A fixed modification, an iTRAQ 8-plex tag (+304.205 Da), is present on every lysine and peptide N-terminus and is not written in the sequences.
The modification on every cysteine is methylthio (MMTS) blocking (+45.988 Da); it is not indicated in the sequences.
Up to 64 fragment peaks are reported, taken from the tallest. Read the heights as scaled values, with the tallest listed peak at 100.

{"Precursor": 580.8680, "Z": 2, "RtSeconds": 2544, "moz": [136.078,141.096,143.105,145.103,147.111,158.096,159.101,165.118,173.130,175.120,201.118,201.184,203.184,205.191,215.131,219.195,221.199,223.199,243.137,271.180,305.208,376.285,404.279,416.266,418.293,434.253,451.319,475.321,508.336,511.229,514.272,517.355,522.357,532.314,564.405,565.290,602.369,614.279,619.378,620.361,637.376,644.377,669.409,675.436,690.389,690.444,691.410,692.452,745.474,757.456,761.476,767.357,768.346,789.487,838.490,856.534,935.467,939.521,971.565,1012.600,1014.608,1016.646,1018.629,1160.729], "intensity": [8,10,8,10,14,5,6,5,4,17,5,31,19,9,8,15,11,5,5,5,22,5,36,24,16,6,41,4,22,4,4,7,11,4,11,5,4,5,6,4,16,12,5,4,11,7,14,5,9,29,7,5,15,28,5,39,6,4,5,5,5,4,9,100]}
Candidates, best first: {"VLLDQLR": "65%", "something else": "35%"}
Measured neutral mass: 1159.721 Da
Peak assignments:
- 175.12: y1
- 416.27: y3
- 644.38: y5
- 757.46: y6
- 404.28: b1
- 517.36: b2
- 745.47: b4
- 271.18: y2-NH3
- 514.27: y4-NH3
- 376.29: a1
- 1160.73: parent

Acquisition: Taxonomy: Homo sapiens. Experimental condition: strain: Calu-3; material: cells. Enzyme: trypsin. Instrument used: TripleTOF 5600.